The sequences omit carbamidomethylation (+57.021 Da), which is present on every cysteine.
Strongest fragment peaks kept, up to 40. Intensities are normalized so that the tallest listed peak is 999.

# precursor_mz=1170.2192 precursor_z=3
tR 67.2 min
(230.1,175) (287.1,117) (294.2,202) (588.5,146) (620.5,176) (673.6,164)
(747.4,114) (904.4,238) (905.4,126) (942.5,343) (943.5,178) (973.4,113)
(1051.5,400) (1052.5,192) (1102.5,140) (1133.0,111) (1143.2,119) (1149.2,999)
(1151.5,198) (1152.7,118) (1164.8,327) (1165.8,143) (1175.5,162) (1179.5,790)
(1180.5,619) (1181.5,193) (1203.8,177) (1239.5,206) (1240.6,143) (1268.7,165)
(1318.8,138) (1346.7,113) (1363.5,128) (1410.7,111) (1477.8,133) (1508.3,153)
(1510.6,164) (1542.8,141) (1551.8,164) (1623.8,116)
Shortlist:
1. FRCPETLFQPSFIGMESAGIHETTYNSIM[Oxidation]K isolated at M+1 85%
Observed mass: 3507.636 Da (M+1 peak)
Residues the ladder does not order: F1-L7, P10-S11, G14-I20, T24-I28, M29-K30
What each peak is: 294.2 [y2] | 973.4 [y8] | 1102.5 [y9] | 1239.5 [y10] | 620.5 [y10²⁺] | 942.5 [y17²⁺] | 1164.8 [y21²⁺] | 904.4 [b7] | 1051.5 [b8] | 1179.5 [b9] | 1363.5 [b11] | 1510.6 [b12] | 1623.8 [b13] | 1203.8 [b21²⁺] | 1318.8 [b23²⁺] | 287.1 [b2-NH3] | 1151.5 [a9] | 905.4 [b7 M+1] | 1052.5 [b8 M+1] | 1180.5 [b9 M+1] | 1240.6 [y10 M+1]

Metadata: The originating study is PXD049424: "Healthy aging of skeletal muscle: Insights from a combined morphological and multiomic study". In terms of species, the sample is from Homo sapiens. Experimental condition: material: skeletal muscle biopsy; clinical group: healthy (no neuromuscular disorder); extract: whole tissue protein lysate, tryptic digest. Proteins were subjected to digestion with trypsin. Note that the data were acquired on Orbitrap Fusion Lumos with HCD fragmentation. Low-resolution MS/MS; allow 0.5 m/z on fragment masses.